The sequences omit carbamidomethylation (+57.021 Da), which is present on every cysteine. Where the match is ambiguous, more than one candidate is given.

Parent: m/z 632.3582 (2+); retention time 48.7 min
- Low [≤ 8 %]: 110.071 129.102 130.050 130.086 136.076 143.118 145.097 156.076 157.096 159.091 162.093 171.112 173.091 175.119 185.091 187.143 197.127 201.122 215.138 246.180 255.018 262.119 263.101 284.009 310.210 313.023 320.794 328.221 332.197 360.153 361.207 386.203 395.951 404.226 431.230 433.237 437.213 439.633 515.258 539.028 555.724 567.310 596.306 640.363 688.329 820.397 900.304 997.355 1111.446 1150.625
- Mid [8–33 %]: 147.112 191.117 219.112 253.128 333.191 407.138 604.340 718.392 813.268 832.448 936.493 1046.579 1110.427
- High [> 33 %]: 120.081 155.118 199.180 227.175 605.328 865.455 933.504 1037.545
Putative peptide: LITAFNSLAWK
Conf.: 0.99
Other possibilities: none
Modified residues: none
Molecular formula: C61H94N14O15
Monoisotopic mass: 1262.7023 Da
Error: -0.4 ppm
Explained intensity: 59%
Backbone bonds with an ion: 9 of 10
Organism: Homo sapiens
Stretches of unproven order: S7-L8
Explained peaks: 120.08 is immonium F, 129.10 is y1-H2O, 130.09 is y1-NH3, 145.10 is int TA-CO, 147.11 is y1, 159.09 is immonium W, 173.09 is int TA, 187.14 is int IT-CO, 191.12 is int AF-CO, 197.13 is int IT-H2O, 199.18 is a2, 201.12 is int SL, 215.14 is int IT, 219.11 is int AF, 227.18 is b2, 262.12 is int FN, 310.21 is b3-H2O, 328.22 is b3, 333.19 is y2, 386.20 is int NSLA, 404.23 is y3, 433.24 is y7++, 567.31 is y10-NH3++, 604.34 is y5, 718.39 is y6, 865.46 is y7, 936.49 is y8, 1037.55 is y9, 1150.63 is y10

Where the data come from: The analysed material came from Homo sapiens. Precursor fragmentation: HCD.